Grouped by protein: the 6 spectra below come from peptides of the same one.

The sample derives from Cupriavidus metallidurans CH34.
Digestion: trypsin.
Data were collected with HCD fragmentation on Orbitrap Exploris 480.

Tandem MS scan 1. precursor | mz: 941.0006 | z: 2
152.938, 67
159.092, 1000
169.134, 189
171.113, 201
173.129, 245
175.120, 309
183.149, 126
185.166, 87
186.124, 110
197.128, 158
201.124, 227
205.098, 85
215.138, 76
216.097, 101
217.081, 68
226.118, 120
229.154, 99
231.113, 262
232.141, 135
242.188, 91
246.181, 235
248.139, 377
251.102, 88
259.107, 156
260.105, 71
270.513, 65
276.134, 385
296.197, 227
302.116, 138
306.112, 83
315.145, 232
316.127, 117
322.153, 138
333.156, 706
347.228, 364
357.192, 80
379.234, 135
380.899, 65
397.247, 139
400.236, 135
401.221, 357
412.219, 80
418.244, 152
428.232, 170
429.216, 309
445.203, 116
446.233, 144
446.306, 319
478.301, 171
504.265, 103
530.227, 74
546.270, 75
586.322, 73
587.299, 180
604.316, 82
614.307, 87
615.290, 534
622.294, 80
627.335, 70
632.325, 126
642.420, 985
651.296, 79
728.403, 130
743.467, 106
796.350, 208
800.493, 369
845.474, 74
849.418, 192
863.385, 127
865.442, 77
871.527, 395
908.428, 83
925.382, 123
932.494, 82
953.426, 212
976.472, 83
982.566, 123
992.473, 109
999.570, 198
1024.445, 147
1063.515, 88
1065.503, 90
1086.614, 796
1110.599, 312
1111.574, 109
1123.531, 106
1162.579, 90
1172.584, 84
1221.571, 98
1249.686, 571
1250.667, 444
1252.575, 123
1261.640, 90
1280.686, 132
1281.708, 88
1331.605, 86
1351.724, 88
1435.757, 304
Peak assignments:
159.09 Imm-W
169.13 internal-PV-CO
171.11 internal-GL
173.13 internal-VT-CO
197.13 internal-PV
201.12 internal-VT
205.10 internal-FG
216.10 internal-SQ
229.15 y2-NH3
246.18 y2
248.14 a2
251.10 internal-YS
259.11 b2-NH3
276.13 b2
296.20 internal-PVV
315.15 b3-H2O
316.13 b3-NH3
333.16 b3
347.23 y3
357.19 internal-GLW
397.25 internal-TPVV
418.24 a4
428.23 b4-H2O
429.22 b4-NH3
446.23 b4
446.31 y4
504.27 internal-FGLW
614.31 b5-H2O
615.29 b5-NH3
632.33 b5
642.42 y6
743.47 y7
800.49 y8
871.53 y9
932.49 p-NH3^2+
982.57 y10-NH3
992.47 b8-H2O
999.57 y10
1063.52 b9-H2O
1086.61 y11
1221.57 b11-H2O
1249.69 y12
1435.76 y13
Best hit: QFGLWYSQAGTPVVTVK - 0.99

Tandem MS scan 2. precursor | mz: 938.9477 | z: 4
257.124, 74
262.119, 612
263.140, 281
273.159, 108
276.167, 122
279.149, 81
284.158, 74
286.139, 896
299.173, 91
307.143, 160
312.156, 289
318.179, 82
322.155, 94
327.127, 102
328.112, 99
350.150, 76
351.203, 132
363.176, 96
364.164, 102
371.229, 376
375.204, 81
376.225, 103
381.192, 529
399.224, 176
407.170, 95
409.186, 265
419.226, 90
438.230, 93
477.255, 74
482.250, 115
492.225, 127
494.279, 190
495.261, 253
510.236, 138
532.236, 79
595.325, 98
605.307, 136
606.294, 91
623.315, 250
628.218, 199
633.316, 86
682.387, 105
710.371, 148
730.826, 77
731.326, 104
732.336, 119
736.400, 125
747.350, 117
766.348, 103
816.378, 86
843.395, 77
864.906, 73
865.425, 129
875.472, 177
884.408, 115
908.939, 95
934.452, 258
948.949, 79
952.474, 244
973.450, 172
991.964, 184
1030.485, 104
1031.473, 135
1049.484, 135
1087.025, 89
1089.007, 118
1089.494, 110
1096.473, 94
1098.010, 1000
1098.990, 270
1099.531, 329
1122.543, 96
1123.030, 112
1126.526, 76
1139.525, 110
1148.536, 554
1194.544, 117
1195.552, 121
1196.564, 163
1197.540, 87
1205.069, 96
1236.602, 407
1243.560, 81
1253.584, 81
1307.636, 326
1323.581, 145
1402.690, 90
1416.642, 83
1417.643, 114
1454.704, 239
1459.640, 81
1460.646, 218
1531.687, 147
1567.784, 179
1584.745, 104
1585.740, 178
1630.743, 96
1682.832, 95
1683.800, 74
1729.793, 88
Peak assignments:
257.12 internal-ANA
263.14 b2
299.17 internal-LAN
376.23 b3
606.29 y15^3+
633.32 y5
730.83 y11^2+
731.33 y11^2+ 13C
747.35 y6
766.35 y12^2+
865.43 y14^2+
884.41 y7
908.94 y15^2+
934.45 p-H2O^4+
973.45 y16^2+
1031.47 y8
1087.03 y18^2+
1122.54 y19^2+
1126.53 y30^3+
1148.54 b11
1194.54 y9
1195.55 y9 13C
1196.56 y9 13C2
1253.58 y21^2+
1323.58 y10
1460.65 y11
1531.69 y12
1630.74 y13
1729.79 y14
Best hit: YVLANAQTATDVDFANIESVVAHEYFHNWTGNR - 0.99
Probable second peptide in the scan: GFGFITPDDGGADLFAHFSEIQGSGFK/3 at m/z 939.78, with b3 262.12, y3 351.20, b4 409.19, y5 495.26, y6 623.32, y7 736.40, y9 952.47, y11 1236.60, y12 1307.64, y13 1454.70, y15 1682.83

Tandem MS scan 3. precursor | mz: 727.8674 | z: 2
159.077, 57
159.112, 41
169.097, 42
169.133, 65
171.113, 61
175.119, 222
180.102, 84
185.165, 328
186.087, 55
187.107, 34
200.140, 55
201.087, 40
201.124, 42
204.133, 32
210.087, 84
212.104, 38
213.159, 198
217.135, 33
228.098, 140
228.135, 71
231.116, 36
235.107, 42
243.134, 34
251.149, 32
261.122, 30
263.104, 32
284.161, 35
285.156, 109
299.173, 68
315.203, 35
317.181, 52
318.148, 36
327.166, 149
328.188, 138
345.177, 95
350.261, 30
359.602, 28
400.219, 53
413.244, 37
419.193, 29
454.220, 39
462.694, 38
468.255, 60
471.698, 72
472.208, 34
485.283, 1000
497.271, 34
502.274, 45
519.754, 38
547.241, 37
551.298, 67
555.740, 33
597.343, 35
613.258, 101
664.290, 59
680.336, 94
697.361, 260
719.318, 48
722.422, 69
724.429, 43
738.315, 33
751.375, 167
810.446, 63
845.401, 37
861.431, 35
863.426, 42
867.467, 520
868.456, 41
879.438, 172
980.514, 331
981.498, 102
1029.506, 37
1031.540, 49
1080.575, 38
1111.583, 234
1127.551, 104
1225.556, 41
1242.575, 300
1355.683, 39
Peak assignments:
175.12 y1
185.17 a2
213.16 b2
328.19 b3
551.30 y4
680.34 y5
751.38 y6
861.43 y7-H2O
879.44 y7
1127.55 y9
1225.56 y10-NH3
1242.58 y10
1355.68 y11
Best hit: VLDFTQAEQTFR - 0.99
Probable second peptide in the scan: ASSVMIGLPDPNVR/2 at m/z 728.38, with b2 159.08, b4 345.18, y4 485.28, y6 697.36, y7 810.45, y8 867.47

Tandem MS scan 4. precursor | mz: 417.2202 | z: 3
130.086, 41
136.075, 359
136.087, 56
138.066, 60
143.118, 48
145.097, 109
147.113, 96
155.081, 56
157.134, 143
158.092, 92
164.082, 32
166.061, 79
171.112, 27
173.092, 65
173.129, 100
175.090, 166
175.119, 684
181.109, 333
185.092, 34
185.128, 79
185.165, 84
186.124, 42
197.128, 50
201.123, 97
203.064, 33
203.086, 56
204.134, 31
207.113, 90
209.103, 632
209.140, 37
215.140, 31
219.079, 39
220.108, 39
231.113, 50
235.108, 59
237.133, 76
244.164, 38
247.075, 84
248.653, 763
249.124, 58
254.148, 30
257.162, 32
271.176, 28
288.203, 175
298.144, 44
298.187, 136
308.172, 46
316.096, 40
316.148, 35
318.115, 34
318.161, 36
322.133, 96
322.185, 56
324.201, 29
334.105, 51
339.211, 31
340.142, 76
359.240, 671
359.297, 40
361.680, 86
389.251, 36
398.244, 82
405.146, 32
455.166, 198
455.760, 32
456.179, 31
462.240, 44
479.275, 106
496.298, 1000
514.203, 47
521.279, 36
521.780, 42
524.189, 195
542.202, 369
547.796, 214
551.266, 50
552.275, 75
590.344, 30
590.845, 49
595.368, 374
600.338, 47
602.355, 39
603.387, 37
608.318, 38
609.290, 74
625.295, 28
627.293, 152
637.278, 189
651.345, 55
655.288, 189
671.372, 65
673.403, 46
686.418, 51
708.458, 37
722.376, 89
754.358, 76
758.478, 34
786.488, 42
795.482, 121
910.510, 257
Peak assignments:
157.13 internal-AI-CO
158.09 y1-NH3
173.13 internal-SL-CO
175.09 internal-AM-CO
175.12 y1
181.11 a2
185.13 internal-AI
201.12 internal-SL
203.06 internal-DS
203.09 internal-AM
209.10 b2
209.14 internal-VH-CO
219.08 internal-MD-CO
237.13 internal-VH
247.08 internal-MD
248.65 y4^2+
271.18 y2-NH3
288.20 y2
298.19 y5^2+
308.17 internal-VHA
316.10 internal-MDS-H2O
316.15 internal-DSL
322.13 b3-H2O
322.19 internal-HAI
334.11 internal-MDS
340.14 b3
359.24 y3
398.24 y7^2+
405.15 internal-AMDS
455.17 b4
455.76 y8^2+
479.28 y4-NH3
496.30 y4
521.28 y9^2+
521.78 y9^2+ 13C
524.19 b5-H2O
542.20 b5
547.80 y10-H2O^2+
595.37 y5
627.29 a6
637.28 b6-H2O
655.29 b6
708.46 y6
754.36 b7
795.48 y7
910.51 y8
Best hit: HAMDSLVHAIR - 0.99

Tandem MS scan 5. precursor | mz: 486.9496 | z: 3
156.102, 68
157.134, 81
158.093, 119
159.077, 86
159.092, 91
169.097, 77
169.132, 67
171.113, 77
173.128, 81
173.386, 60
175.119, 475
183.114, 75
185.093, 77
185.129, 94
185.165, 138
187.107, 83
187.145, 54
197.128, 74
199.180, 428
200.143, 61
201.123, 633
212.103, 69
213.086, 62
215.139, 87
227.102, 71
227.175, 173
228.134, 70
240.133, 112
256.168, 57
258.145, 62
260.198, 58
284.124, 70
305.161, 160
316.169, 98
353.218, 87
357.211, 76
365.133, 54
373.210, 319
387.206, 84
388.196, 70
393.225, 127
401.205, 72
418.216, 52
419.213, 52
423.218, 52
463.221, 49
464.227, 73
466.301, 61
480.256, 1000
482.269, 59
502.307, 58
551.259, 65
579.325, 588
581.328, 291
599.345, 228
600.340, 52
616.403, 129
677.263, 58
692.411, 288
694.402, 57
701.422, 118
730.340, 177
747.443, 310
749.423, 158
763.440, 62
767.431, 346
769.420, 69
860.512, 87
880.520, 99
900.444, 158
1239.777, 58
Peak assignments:
157.13 internal-AL-CO
158.09 y1-NH3
159.08 internal-SA
169.10 internal-PA
175.12 y1
185.09 internal-DP-CO
185.13 internal-AL
187.11 internal-VS
213.09 internal-DP
215.14 a2
240.13 internal-VSA-H2O
258.15 internal-VSA
284.12 internal-DPA
305.16 y2-NH3
353.22 b3-H2O
357.21 internal-KLD
393.23 y3
466.30 b4-H2O
480.26 y4
579.33 y5
581.33 b5-H2O
599.35 b5
600.34 y11-NH3^2+
692.41 y6
749.42 b7-H2O
763.44 y7
767.43 b7
860.51 y8
880.52 b8
Best hit: ELKLDPALVSAFR - 0.99

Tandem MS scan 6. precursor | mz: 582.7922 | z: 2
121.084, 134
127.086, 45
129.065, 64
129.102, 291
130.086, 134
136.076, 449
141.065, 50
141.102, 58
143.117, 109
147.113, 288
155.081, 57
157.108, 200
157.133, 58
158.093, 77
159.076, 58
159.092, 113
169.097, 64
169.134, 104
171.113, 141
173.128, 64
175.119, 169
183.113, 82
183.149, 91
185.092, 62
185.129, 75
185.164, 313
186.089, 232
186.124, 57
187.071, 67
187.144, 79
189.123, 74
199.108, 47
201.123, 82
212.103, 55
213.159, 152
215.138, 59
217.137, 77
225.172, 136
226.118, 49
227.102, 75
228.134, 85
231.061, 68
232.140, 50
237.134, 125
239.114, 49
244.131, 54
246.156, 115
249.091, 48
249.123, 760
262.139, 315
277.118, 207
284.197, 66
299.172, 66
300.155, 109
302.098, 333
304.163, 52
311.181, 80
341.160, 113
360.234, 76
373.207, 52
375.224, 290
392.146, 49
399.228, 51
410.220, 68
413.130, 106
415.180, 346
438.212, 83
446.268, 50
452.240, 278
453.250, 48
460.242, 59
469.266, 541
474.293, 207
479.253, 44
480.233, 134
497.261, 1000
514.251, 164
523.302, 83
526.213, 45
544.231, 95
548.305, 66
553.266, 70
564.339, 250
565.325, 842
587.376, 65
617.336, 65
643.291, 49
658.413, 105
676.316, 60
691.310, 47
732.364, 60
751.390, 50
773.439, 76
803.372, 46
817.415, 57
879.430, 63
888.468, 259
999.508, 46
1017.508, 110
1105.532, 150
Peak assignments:
129.10 y1-H2O
130.09 y1-NH3
147.11 y1
244.13 y2-H2O
249.12 a2
262.14 y2
277.12 b2
284.20 internal-ALV
300.16 internal-DAL
302.10 internal-DDA
375.22 y3
392.15 b3
415.18 internal-DDAL
474.29 y4
587.38 y5
658.41 y6
773.44 y7
888.47 y8
999.51 y9-H2O
1017.51 y9
Best hit: FEDDALVIDK - 0.99

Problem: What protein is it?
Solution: Aminopeptidase N (pepN, Q1LQ14).

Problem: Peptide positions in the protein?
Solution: HAMDSLVHAIR (227-237), YVLANAQTATDVDFANIESVVAHEYFHNWTGNR (277-309), QFGLWYSQAGTPVVTVK (441-457), VLDFTQAEQTFR (524-535), ELKLDPALVSAFR (606-618), FEDDALVIDK (758-767).

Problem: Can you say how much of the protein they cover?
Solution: That is 96 of 897 residues, so 11%.